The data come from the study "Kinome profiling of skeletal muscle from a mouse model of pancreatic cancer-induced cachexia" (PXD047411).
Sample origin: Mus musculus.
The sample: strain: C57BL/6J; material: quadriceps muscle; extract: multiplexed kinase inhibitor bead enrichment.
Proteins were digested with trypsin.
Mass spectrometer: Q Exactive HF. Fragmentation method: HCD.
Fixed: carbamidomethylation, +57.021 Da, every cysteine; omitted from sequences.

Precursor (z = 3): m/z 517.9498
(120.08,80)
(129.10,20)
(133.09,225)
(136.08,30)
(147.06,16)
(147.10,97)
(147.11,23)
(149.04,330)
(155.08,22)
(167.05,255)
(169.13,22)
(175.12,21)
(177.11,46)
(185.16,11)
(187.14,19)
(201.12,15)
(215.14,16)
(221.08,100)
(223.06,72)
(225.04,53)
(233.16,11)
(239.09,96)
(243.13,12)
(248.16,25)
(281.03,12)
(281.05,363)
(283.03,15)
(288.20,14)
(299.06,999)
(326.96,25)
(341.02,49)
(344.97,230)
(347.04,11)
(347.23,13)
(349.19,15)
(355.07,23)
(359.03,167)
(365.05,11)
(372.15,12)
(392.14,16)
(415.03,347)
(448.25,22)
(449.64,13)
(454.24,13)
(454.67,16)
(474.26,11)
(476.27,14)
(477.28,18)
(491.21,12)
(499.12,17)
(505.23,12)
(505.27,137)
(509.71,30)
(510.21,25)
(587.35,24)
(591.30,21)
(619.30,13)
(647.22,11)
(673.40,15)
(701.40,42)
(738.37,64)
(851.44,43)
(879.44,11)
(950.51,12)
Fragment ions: y1 (147.11), y2 (248.16), y3 (347.23), y4 (476.27), y5 (591.30), y6 (738.37), y7 (851.44), y8 (950.51), b2 (155.08), b4 (349.19), b5 (448.25), b6 (505.27), b8 (701.40), y1-H2O (129.10), a6 (477.28), a8 (673.40), immonium F (120.08)
Peptide: PGPPVGPVIFDEVTK [probable, 90%]
Formula: C73H114N16O21
Matched intensity: 13%
Bonds covered: 12 of 14
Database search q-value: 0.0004
Organism: Mus musculus
Order taken from the database: P1-G2